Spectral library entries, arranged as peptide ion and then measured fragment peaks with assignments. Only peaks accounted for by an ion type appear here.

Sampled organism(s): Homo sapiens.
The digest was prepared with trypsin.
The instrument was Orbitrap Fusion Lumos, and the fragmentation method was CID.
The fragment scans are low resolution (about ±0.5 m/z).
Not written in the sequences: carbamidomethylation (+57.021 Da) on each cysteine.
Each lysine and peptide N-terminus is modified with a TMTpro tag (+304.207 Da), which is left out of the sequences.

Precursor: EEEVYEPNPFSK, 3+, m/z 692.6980
(391.9 m/z, 252) <y4²⁺>
(451.3 m/z, 98) <y1>
(452.2 m/z, 31) <y1 iso1>
(497.4 m/z, 1000) <y6²⁺>
(538.3 m/z, 155) <y2>
(539.3 m/z, 24) <y2 iso1>
(542.2 m/z, 49) <b6²⁺>
(561.7 m/z, 94) <y7²⁺>
(643.0 m/z, 188) <y8²⁺>
(683.9 m/z, 85) <y9-H2O²⁺>
(685.3 m/z, 37) <y3>
(769.8 m/z, 38) <b10²⁺>
(782.3 m/z, 121) <y4>
(783.5 m/z, 45) <y4 iso1>
(791.3 m/z, 109) <b4>
(792.2 m/z, 28) <b4 iso1>
(954.4 m/z, 88) <b5>
(1083.4 m/z, 364) <b6>
(1084.4 m/z, 191) <b6 iso1>
(1294.5 m/z, 63) <b8>
(1295.6 m/z, 33) <b8 iso1>
Confidence: very high